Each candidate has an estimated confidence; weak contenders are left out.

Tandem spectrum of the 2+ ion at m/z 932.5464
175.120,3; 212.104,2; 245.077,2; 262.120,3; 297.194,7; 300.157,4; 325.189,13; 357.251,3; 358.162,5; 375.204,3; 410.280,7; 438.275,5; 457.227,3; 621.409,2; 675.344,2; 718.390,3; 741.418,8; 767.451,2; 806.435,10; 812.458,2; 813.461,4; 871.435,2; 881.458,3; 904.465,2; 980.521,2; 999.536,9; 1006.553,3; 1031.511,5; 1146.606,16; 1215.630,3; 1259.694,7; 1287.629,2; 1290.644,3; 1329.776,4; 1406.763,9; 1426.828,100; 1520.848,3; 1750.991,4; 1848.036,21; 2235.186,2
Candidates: {"[Carbamidomethyl]-GPLIPPLLSLPPPPWGR": "about even, 40%"}
Neutral mass: 1863.078 Da
Labelled peaks:
y_1 175.120
b_2 212.104
a_3 297.194
b_3 325.189
a_4 410.280
b_4 438.275
y_7 806.435
y_9 1006.553
y_12 1329.776
y_13 1426.828

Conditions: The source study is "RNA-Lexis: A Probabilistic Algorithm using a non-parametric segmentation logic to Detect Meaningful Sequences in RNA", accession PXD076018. Sample species: Homo sapiens. The proteins were cleaved with trypsin. Mass spectrometer: Orbitrap Exploris 480. Where isotope peaks gave a fragment's charge, it was converted to its singly charged m/z.